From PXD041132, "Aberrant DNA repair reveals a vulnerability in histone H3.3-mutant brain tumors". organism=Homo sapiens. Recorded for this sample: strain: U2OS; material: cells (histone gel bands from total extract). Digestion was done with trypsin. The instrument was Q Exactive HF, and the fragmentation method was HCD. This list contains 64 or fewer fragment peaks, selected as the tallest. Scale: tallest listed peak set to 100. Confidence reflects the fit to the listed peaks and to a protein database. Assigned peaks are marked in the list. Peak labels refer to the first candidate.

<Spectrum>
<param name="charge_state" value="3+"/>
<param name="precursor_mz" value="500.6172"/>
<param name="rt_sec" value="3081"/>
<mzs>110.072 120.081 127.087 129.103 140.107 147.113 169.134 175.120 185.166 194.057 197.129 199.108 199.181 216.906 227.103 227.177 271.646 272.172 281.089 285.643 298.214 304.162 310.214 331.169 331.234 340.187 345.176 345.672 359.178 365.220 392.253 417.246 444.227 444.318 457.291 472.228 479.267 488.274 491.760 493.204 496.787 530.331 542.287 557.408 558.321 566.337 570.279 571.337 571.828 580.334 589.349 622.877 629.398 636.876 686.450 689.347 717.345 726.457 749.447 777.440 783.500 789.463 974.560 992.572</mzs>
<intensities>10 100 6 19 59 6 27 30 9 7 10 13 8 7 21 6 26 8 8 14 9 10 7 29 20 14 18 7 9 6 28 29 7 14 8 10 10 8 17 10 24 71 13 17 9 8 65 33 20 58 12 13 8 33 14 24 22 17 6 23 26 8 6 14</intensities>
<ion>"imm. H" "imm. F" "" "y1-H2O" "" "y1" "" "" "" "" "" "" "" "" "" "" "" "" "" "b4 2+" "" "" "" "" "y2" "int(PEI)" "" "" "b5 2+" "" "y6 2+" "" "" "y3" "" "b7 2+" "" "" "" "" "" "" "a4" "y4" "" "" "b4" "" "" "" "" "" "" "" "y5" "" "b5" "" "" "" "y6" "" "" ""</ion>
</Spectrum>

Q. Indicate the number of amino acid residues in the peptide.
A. 11 residues long.

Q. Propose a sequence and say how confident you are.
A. FREHFPEILK(prop)K, 90%